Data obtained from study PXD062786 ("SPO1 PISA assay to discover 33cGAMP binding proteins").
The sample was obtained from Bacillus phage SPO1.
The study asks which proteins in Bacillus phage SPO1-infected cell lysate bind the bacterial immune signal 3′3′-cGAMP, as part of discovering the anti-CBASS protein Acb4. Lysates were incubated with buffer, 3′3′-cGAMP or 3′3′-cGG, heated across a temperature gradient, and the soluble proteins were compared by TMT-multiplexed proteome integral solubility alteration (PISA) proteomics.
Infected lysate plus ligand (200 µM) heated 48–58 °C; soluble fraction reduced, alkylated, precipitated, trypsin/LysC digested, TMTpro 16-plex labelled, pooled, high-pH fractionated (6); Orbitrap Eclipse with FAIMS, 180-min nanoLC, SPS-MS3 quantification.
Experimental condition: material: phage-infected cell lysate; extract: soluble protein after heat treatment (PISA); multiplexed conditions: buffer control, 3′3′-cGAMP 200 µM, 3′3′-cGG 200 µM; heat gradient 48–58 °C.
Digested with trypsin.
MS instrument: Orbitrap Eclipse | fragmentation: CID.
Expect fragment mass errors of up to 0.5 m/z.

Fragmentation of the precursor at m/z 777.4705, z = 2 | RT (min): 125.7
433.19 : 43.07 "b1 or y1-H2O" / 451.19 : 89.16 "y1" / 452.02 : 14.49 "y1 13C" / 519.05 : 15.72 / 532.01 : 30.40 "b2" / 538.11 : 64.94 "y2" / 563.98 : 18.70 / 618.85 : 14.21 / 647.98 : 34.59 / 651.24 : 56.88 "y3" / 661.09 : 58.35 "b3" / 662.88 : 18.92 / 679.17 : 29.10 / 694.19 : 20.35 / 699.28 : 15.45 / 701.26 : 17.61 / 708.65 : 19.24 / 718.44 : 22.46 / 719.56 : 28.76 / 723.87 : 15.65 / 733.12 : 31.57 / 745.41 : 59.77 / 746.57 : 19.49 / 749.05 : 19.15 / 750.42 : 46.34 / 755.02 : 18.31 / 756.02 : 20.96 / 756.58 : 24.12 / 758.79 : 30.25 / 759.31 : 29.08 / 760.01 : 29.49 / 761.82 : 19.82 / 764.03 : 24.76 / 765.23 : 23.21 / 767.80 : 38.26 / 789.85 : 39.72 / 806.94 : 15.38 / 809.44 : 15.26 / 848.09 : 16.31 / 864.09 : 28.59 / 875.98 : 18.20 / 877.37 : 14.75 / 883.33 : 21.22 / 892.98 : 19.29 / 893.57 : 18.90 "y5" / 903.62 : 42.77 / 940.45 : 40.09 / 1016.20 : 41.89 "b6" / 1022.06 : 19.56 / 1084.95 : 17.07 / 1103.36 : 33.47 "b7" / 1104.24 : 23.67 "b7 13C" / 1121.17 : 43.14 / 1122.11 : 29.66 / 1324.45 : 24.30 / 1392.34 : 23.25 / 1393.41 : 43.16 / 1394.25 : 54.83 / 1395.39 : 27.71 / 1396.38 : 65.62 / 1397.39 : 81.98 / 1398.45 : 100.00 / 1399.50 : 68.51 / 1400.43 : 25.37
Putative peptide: [+304.2071]-QVEELLSK[+304.2071] (secure)
Modifications: a TMTpro tag on the N-terminus and a TMTpro tag on K8; Formula: C57[13C]14H122N12[15N]4O21; Calculated monoisotopic mass: 1552.9322 Da; Mass error: -3.7 ppm